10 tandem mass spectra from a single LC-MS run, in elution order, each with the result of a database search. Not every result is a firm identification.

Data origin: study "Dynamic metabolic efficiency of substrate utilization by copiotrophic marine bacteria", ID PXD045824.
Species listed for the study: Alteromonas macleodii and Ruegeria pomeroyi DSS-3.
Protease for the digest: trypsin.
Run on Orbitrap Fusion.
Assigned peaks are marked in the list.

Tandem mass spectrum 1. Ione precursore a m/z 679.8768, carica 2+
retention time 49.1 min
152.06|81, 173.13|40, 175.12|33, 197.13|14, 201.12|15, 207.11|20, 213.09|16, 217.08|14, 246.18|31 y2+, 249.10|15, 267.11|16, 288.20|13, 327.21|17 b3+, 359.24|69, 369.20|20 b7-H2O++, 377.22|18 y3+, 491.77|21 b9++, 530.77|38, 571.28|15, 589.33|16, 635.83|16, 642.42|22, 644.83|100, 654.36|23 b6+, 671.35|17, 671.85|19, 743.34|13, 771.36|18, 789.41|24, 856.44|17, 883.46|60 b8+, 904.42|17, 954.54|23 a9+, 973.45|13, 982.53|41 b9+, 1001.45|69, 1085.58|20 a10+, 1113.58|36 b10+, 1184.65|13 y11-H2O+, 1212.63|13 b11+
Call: RAVPTETQVMVK
Estimated probability: 99%
Protein: GTP cyclohydrolase FolE2 (folE2, Q5LTR1)
Position in protein: 276-287
Neutral mass: 1357.739 Da
Likely co-fragmented peptide: LADRDAETEIRA [z=2] - y3+ 359.24, b5+ 571.28, y5+ 589.33, b7+ 771.36, y7+ 789.41, b9+ 1001.45

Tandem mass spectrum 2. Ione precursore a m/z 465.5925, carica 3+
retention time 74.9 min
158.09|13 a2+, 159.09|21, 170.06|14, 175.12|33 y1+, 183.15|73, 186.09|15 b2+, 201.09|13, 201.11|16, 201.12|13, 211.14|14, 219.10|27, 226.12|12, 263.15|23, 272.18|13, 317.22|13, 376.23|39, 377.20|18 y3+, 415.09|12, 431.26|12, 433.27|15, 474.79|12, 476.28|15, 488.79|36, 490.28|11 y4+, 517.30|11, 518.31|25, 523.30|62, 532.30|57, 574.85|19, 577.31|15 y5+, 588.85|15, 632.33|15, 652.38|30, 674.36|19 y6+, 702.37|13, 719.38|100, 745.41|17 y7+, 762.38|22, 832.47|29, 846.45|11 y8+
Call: ANLLHTAPSLAMR
Estimated probability: 99%
Protein: Uncharacterized protein (SPO1514, Q5LTA0)
Position in protein: 144-156
Neutral mass: 1393.756 Da

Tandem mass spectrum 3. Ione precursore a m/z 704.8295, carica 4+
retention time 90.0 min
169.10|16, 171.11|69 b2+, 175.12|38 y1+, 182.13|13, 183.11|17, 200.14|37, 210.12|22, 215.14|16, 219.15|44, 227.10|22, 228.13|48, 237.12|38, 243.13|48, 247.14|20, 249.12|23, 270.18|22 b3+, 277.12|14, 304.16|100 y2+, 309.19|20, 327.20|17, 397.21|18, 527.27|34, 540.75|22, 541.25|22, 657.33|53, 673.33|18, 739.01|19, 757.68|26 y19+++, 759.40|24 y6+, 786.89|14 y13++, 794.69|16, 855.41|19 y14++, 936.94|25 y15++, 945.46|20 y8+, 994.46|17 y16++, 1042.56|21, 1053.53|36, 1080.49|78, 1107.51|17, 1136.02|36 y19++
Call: AVVFEGPEDYHERINDADLNIDER
Estimated probability: 90%
Protein: Dihydroxy-acid dehydratase, putative (SPO2410, Q5LQS8)
Position in protein: 424-447
Neutral mass: 2815.289 Da

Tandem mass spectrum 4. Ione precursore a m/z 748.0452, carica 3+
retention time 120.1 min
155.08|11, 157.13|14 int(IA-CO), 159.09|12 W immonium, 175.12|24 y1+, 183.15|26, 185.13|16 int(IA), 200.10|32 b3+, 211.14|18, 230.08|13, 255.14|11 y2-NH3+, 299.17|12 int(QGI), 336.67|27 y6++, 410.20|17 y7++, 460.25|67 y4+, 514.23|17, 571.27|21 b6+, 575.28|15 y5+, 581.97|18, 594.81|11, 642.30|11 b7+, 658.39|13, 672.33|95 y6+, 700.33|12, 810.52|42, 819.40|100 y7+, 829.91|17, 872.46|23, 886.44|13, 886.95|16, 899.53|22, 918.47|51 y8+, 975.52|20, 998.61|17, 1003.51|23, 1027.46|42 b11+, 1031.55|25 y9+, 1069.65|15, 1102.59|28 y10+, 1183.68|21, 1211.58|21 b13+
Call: AGAQGWAAEQGIALVFPDTSPR
Estimated probability: 99%
Protein: S-formylglutathione hydrolase (SPO3829, Q5LLU2)
Position in protein: 64-85
Neutral mass: 2241.114 Da

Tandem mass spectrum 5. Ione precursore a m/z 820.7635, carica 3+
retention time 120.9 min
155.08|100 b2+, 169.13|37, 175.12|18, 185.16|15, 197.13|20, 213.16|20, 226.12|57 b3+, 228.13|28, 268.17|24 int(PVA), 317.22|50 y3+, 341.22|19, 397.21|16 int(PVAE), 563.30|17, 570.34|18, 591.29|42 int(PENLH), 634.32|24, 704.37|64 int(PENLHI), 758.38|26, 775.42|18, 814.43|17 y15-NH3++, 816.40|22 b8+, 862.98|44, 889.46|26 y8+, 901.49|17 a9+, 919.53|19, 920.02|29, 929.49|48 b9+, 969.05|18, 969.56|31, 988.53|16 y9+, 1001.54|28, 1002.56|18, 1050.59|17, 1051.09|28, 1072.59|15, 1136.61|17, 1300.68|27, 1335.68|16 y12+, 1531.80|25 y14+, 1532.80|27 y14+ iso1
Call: GPAPENLHIPVAEFVDENTIKLG
Estimated probability: 90%
Protein: Ubiquinol-cytochrome c reductase iron-sulfur subunit (petA, Q5LX56)
Position in protein: 165-187
Neutral mass: 2459.269 Da

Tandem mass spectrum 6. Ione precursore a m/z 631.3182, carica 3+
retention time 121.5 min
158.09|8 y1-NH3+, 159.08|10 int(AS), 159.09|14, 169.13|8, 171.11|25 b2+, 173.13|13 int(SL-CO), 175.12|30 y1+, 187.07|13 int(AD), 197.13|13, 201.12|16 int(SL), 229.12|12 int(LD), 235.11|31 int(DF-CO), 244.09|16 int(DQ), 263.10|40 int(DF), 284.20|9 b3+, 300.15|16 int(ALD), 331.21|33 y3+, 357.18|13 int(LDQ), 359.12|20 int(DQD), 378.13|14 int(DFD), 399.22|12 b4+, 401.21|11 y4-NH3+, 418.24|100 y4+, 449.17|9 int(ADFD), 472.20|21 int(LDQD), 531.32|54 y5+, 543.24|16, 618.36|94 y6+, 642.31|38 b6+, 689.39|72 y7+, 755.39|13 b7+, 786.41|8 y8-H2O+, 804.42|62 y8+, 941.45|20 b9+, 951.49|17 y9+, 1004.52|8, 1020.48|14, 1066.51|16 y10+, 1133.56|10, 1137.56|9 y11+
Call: VALDQDLADFDASLSGVR
Estimated probability: 99%
Protein: Molybdopterin synthase sulfur carrier subunit (moaD, Q5LMD0)
Position in protein: 53-70
Neutral mass: 1890.933 Da

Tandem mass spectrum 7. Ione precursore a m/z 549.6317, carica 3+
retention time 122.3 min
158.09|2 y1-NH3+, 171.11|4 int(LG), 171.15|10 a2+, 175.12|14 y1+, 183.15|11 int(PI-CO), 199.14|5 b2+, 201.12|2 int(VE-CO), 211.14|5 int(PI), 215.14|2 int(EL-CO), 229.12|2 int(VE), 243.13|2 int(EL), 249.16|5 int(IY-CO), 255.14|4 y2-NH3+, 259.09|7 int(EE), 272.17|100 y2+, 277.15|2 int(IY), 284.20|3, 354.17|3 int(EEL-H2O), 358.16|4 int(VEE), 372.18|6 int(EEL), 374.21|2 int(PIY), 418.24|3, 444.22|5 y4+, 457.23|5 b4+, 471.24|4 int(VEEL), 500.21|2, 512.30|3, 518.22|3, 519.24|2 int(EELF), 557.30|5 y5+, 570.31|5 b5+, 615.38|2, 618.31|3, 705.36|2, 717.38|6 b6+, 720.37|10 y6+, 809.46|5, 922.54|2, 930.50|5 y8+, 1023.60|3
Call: VVEELFPIYLGDPR
Estimated probability: 99%
Protein: Deoxyguanosinetriphosphate triphosphohydrolase-like protein (SPO2505, Q5LQI5)
Position in protein: 322-335
Neutral mass: 1645.873 Da

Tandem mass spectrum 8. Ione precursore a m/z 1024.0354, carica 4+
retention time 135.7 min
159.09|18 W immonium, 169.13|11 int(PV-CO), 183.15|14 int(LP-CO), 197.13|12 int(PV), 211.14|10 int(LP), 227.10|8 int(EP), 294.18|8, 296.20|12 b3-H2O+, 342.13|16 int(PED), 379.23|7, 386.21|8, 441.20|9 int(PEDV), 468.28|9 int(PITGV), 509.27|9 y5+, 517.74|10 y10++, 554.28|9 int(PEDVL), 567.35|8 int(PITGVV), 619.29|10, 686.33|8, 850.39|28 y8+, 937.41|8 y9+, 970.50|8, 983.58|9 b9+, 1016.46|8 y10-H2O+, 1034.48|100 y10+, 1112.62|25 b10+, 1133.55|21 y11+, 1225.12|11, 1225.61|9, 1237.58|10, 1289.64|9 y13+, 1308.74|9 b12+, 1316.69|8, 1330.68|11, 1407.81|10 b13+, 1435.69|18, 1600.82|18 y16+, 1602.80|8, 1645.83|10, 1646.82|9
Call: IVTLKGEEIEPVVTWGTSPEDVLPITGVVPSPEDFTGGK
Estimated probability: 90%
Protein: 3-isopropylmalate dehydratase large subunit (leuC, Q5LX06)
Position in protein: 279-317
Neutral mass: 4092.112 Da

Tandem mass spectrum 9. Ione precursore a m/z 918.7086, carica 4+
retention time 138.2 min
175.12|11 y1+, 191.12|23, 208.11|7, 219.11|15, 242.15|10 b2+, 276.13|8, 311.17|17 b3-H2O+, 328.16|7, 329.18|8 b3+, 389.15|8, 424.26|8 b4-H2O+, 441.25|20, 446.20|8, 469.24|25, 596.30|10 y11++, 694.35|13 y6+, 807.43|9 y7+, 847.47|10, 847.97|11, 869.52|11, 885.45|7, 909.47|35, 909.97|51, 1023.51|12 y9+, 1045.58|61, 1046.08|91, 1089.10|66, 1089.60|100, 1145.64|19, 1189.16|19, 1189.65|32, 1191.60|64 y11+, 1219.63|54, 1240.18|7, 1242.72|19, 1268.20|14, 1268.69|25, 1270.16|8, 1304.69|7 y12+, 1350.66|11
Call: IQSIPTVYAFYQGQPVDGFQGALPASEISAFVDR
Estimated probability: 60%
Neutral mass: 3670.805 Da

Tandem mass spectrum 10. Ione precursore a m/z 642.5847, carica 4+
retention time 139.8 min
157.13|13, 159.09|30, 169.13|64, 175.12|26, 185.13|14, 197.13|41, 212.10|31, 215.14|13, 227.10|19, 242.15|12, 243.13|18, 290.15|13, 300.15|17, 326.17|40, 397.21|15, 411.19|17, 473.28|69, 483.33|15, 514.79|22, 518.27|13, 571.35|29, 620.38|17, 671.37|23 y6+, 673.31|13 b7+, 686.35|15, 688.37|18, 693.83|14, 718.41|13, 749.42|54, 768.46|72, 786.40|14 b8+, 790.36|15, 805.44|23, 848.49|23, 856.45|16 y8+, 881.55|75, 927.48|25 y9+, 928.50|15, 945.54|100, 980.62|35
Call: QVTDTGAIEAALDEIIAANPAQVEK
Estimated probability: 60%
Neutral mass: 2566.310 Da
Likely co-fragmented peptide: KLAGLIGDLVPVEAAFALK [z=3] - b5+ 483.33, y6+ 620.38, y7+ 749.42, b8+ 768.46, y8+ 848.49, b9+ 881.55, y9+ 945.54, b10+ 980.62